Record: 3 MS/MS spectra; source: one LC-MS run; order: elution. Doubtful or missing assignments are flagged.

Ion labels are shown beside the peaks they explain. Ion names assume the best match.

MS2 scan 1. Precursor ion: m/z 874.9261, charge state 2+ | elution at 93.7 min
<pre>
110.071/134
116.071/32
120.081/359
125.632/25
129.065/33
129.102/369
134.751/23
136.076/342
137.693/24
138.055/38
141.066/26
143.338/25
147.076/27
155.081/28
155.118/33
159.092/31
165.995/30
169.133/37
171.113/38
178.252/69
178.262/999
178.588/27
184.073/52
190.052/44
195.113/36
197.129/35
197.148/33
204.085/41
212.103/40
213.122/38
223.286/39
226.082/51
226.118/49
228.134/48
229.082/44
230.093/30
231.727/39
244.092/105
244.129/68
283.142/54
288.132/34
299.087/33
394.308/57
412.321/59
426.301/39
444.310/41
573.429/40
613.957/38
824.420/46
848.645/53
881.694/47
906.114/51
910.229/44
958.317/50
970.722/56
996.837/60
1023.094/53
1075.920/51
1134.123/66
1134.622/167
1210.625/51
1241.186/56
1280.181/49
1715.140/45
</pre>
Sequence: no peptide assigned
Measured neutral mass: 1747.838 Da

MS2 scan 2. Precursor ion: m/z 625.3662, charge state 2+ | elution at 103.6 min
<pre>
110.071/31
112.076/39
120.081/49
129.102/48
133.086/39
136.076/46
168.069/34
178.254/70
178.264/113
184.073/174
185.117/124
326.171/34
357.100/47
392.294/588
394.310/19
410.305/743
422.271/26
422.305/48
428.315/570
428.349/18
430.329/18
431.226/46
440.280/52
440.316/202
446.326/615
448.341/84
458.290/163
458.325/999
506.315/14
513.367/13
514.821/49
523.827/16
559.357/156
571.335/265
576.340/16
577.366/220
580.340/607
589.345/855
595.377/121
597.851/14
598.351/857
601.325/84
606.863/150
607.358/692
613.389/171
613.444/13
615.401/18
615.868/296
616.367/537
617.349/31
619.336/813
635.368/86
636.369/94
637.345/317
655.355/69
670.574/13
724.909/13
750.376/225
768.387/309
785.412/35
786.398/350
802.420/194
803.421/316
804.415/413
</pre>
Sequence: no confident match
Measured neutral mass: 1248.718 Da

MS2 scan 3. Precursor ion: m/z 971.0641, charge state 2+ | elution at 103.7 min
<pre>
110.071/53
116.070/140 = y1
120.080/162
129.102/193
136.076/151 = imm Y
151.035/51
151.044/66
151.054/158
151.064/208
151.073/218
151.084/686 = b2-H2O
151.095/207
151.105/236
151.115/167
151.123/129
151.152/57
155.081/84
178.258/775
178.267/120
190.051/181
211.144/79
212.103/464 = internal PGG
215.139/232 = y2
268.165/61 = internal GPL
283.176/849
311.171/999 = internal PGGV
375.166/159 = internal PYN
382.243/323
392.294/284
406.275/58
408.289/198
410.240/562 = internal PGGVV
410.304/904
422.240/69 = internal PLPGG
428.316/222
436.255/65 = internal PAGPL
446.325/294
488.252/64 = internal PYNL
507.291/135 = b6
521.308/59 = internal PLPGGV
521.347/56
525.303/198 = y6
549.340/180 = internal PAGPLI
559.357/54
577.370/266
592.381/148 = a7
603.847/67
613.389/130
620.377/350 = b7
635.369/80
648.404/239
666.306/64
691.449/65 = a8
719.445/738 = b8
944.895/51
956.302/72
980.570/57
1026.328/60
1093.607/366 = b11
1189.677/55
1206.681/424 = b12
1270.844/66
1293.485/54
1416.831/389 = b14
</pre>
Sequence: APAGPLIVPYNLPLPGGVVP
Conf.: 0.90
Modifications: none
Precursor error: +0.1 ppm
Organism: Homo sapiens
Measured neutral mass: 1940.114 Da
Order taken from the database: A1-L6, P9-N11, P13-L14, P15-V18

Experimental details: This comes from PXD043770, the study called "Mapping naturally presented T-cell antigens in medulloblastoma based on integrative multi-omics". Organism(s): Homo sapiens. Sample details: material: brain tumor tissue; clinical group: medulloblastoma; extract: HLA class II immunoprecipitation (Tü39 and L243). Protease digestion: not performed. The fragmentation method was HCD, and the measurements were made on Orbitrap Fusion Lumos.